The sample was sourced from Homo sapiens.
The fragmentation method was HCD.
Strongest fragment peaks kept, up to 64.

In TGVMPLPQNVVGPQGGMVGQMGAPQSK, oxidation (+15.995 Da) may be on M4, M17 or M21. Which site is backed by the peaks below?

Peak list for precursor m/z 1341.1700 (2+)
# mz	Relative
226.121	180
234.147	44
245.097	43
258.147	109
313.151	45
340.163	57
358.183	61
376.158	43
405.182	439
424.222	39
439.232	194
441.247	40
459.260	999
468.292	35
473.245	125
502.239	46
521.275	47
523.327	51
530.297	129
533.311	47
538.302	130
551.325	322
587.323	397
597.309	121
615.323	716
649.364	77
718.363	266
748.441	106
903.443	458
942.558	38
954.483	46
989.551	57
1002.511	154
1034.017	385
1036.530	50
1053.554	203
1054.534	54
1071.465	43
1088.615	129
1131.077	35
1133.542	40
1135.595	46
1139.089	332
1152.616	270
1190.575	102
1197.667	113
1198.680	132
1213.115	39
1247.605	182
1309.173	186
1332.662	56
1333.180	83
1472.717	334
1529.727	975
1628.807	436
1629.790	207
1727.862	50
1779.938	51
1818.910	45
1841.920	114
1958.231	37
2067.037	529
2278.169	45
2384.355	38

The site is M4, that is, TGVM[Oxidation]PLPQNVVGPQGGMVGQMGAPQSK. The ions b6 at 615.323, y16 at 1529.727 and y21 at 2067.037 fit M4 and not M17. When tested against b6 at 615.323, y16 at 1529.727 and y21 at 2067.037, the placement at M4 holds and the placement at M21 does not.

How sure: 99%
Peak assignments: {"int(PQ)": 226.121, "y2": 234.147, "int(M[Oxidation]P)": 245.097, "b3": 258.147, "int(PQS)": 313.151, "int(PQN)": 340.163, "int(M[Oxidation]PL)": 358.183, "b4": 405.182, "int(PQNV)": 439.232, "y4-H2O": 441.247, "y4": 459.260, "b5": 502.239, "y5": 530.297, "int(PQNVV)": 538.302, "b6-CH4SO": 551.325, "y6": 587.323, "b6-H2O": 597.309, "b6": 615.323, "y7": 718.363, "y9": 903.443, "b9": 954.483, "b10-CH4SO": 989.551, "y10": 1002.511, "y21 2+": 1034.017, "b10-NH3": 1036.530, "b10": 1053.554, "b11-CH4SO": 1088.615, "y11": 1133.542, "b11-NH3": 1135.595, "y23 2+": 1139.089, "b11": 1152.616, "y12": 1190.575, "y13": 1247.605, "parent-CH4SO 2+": 1309.173, "parent-NH3 2+": 1332.662, "y15": 1472.717, "y16": 1529.727, "y17": 1628.807, "y18": 1727.862, "b19-NH3": 1818.910, "y19": 1841.920, "y21": 2067.037}